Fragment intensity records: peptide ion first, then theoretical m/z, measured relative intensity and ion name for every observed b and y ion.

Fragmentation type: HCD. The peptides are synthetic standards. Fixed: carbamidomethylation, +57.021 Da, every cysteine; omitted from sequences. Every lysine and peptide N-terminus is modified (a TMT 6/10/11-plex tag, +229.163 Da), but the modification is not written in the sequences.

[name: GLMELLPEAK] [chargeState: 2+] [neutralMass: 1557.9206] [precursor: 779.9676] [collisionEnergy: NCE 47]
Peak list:
660.359; 100 = b4
400.276; 49 = b2
287.192; 44 = b1
531.316; 44 = b3
673.408; 29 = y4
773.443; 23 = b5
447.313; 21 = y2
376.276; 17 = y1
576.355; 5 = y3
886.527; 4 = b6
786.492; 3 = y5

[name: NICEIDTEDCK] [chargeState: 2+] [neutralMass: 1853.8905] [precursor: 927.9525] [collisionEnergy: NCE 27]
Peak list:
536.306; 100 = y2
881.424; 75 = y5
974.481; 75 = b6
344.213; 50 = b1
457.297; 50 = b2
746.370; 50 = b4
859.455; 25 = b5
996.451; 25 = y6
1319.599; 25 = b9

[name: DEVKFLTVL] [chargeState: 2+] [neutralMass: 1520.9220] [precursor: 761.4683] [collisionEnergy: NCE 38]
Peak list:
646.387; 100 = b7^2
595.863; 83 = b6^2
539.321; 62 = b5^2
695.921; 34 = b8^2
465.787; 32 = b4^2
474.240; 27 = b2
345.197; 22 = b1
573.308; 15 = b3
231.170; 6 = y2
930.566; 5 = b4
949.628; 5 = y6
1077.635; 5 = b5
1048.697; 4 = y7
1177.739; 3 = y8
1190.719; 3 = b6
132.102; 1 = y1
1291.766; 1 = b7

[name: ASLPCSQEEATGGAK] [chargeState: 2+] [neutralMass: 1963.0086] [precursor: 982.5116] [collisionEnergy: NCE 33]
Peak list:
501.323; 100 = b3
1463.700; 71 = y12
388.239; 69 = b2
973.497; 42 = b7
561.356; 32 = y4
376.276; 28 = y1
301.207; 27 = b1
733.441; 25 = y6
662.403; 24 = y5
862.483; 19 = y7
732.354; 18 = y12^2
991.526; 15 = y8
504.334; 14 = y3
1231.583; 13 = b9
1206.616; 11 = y10
1102.540; 10 = b8
447.313; 9 = y2
1302.620; 8 = b10
758.407; 7 = b5
845.439; 7 = b6
1403.667; 7 = b11
1119.584; 6 = y9
1663.816; 6 = y14
1366.647; 5 = y11
598.376; 4 = b4
1517.710; 4 = b13
1576.784; 4 = y13
1588.747; 3 = b14
788.896; 2 = y13^2
1460.689; 2 = b12

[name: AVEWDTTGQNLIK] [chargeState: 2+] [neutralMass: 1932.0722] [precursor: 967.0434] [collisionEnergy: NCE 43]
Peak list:
301.207; 100 = b1
376.276; 66 = y1
529.318; 66 = b3
400.276; 52 = b2
830.425; 42 = b5
489.360; 25 = y2
715.398; 11 = b4
602.444; 10 = y3
931.472; 9 = b6
716.487; 7 = y4
1331.643; 6 = b10
901.567; 4 = y6
1089.541; 4 = b8
1103.662; 4 = y8
1217.600; 4 = b9
1002.615; 3 = y7
1032.520; 3 = b7
844.545; 1 = y5
1444.727; 1 = b11

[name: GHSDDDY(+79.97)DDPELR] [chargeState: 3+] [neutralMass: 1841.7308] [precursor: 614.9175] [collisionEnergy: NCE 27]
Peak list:
665.227; 100 = b9^2
514.298; 89 = y4
428.685; 44 = b6^2
607.714; 30 = b8^2
550.200; 23 = b7^2
288.203; 22 = y2
371.172; 22 = b5^2
313.658; 20 = b4^2
175.119; 17 = y1
629.325; 14 = y5
424.251; 13 = b2
744.352; 13 = y6
778.275; 13 = b11^2
987.382; 10 = y7
778.780; 9 = y12^2
626.310; 6 = b4
710.251; 6 = y11^2
1217.436; 6 = y9
511.283; 5 = b3
1102.409; 5 = y8
1329.447; 5 = b9
257.653; 4 = y4^2

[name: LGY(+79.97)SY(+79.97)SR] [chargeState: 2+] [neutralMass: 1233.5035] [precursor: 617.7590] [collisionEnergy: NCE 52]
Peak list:
175.119; 100 = y1
400.276; 67 = b2
343.254; 42 = b1
262.151; 28 = y2
643.305; 27 = b3
592.213; 9 = y4
730.337; 9 = b4
505.181; 8 = y3

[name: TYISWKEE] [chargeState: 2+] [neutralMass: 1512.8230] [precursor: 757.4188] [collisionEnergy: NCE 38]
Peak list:
494.281; 100 = b2
907.472; 98 = y5
331.218; 93 = b1
607.365; 79 = b3
634.361; 61 = y3
694.397; 59 = b4
683.892; 44 = b7^2
820.440; 43 = y4
619.371; 40 = b6^2
1183.620; 37 = y7
1020.556; 32 = y6
880.477; 22 = b5

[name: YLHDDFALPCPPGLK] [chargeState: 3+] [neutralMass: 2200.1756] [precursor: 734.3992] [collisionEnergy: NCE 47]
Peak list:
437.219; 100 = b5^2
506.318; 42 = b2
643.434; 32 = y4
379.705; 27 = b4^2
393.234; 27 = b1
546.381; 24 = y3
376.276; 21 = y1
740.487; 19 = y5
873.430; 15 = b5
322.192; 13 = b3^2
322.221; 11 = y4^2
370.747; 9 = y5^2
489.360; 7 = y2
510.753; 6 = b6^2
758.403; 5 = b4
546.272; 3 = b7^2
1020.499; 3 = b6
1091.536; 2 = b7
900.517; 1 = y6